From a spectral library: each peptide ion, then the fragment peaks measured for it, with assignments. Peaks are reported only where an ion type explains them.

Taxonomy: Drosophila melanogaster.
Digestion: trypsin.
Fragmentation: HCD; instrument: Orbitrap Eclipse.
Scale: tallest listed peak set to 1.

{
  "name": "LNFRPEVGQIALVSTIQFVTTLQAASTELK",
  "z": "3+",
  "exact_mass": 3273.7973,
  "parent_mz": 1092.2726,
  "peaks": [
  {"mz": 242.150, "relInt": 0.11, "assignment": "internal-QI"},
  {"mz": 260.197, "relInt": 0.11, "assignment": "y2"},
  {"mz": 490.286, "relInt": 0.13, "assignment": "y4"},
  {"mz": 521.277, "relInt": 0.35, "assignment": "b9^2"},
  {"mz": 531.302, "relInt": 0.11, "assignment": "b4"},
  {"mz": 577.317, "relInt": 0.38, "assignment": "y5"},
  {"mz": 577.819, "relInt": 0.51, "assignment": "b10^2"},
  {"mz": 613.337, "relInt": 1.00, "assignment": "b11^2"},
  {"mz": 648.355, "relInt": 0.28, "assignment": "y6"},
  {"mz": 669.879, "relInt": 0.51, "assignment": "b12^2"},
  {"mz": 719.397, "relInt": 0.47, "assignment": "y7"},
  {"mz": 830.422, "relInt": 0.14, "assignment": "y8-17"},
  {"mz": 847.449, "relInt": 0.47, "assignment": "y8"},
  {"mz": 856.463, "relInt": 0.12, "assignment": "b7"},
  {"mz": 960.531, "relInt": 0.39, "assignment": "y9"},
  {"mz": 1041.546, "relInt": 0.44, "assignment": "b9"},
  {"mz": 1061.581, "relInt": 0.36, "assignment": "y10"},
  {"mz": 1126.626, "relInt": 0.18, "assignment": "a10"},
  {"mz": 1154.629, "relInt": 0.24, "assignment": "b10"},
  {"mz": 1162.628, "relInt": 0.77, "assignment": "y11"},
  {"mz": 1225.664, "relInt": 0.60, "assignment": "b11"},
  {"mz": 1261.696, "relInt": 0.56, "assignment": "y12"},
  {"mz": 1338.749, "relInt": 0.46, "assignment": "b12"},
  {"mz": 1408.764, "relInt": 0.52, "assignment": "y13"},
  {"mz": 1437.816, "relInt": 0.38, "assignment": "b13"},
  {"mz": 1519.799, "relInt": 0.27, "assignment": "y14-17"},
  {"mz": 1524.849, "relInt": 0.13, "assignment": "b14"},
  {"mz": 1536.824, "relInt": 0.41, "assignment": "y14"},
  {"mz": 1649.905, "relInt": 0.11, "assignment": "y15"},
  {"mz": 1738.981, "relInt": 0.19, "assignment": "b16"},
  {"mz": 1837.986, "relInt": 0.14, "assignment": "y17"}
]
}
ID confidence: 0.99

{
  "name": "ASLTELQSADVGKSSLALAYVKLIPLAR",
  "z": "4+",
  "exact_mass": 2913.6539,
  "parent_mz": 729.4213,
  "peaks": [
  {"mz": 173.128, "relInt": 0.52, "assignment": "internal-SL-28"},
  {"mz": 197.128, "relInt": 0.32, "assignment": "internal-LT-18"},
  {"mz": 201.123, "relInt": 0.31, "assignment": "internal-SL"},
  {"mz": 215.139, "relInt": 0.39, "assignment": "internal-LT"},
  {"mz": 231.097, "relInt": 0.44, "assignment": "internal-TE"},
  {"mz": 242.150, "relInt": 0.33, "assignment": "internal-LQ"},
  {"mz": 254.150, "relInt": 0.61, "assignment": "b3-18"},
  {"mz": 456.293, "relInt": 0.90, "assignment": "y4"},
  {"mz": 569.377, "relInt": 0.53, "assignment": "y5"},
  {"mz": 682.461, "relInt": 0.95, "assignment": "y6"},
  {"mz": 724.763, "relInt": 0.42, "assignment": "y21^3"},
  {"mz": 725.097, "relInt": 0.64, "assignment": "y21^3 M+1"},
  {"mz": 767.448, "relInt": 0.46, "assignment": "y22^3"},
  {"mz": 805.143, "relInt": 0.78, "assignment": "y23^3"},
  {"mz": 808.000, "relInt": 0.42, "assignment": "y15^2"},
  {"mz": 810.555, "relInt": 1.00, "assignment": "y7"},
  {"mz": 848.157, "relInt": 0.50, "assignment": "y24^3"},
  {"mz": 848.490, "relInt": 0.91, "assignment": "y24^3 M+1"},
  {"mz": 881.839, "relInt": 0.91, "assignment": "y25^3"},
  {"mz": 900.556, "relInt": 0.66, "assignment": "y17^2"},
  {"mz": 909.623, "relInt": 0.59, "assignment": "y8"},
  {"mz": 1007.606, "relInt": 0.40, "assignment": "y19^2"},
  {"mz": 1072.685, "relInt": 0.55, "assignment": "y9"},
  {"mz": 1086.639, "relInt": 0.49, "assignment": "y21^2"},
  {"mz": 1087.140, "relInt": 0.82, "assignment": "y21^2 M+1"},
  {"mz": 1143.724, "relInt": 0.45, "assignment": "y10"}
]
}
ID confidence: 0.99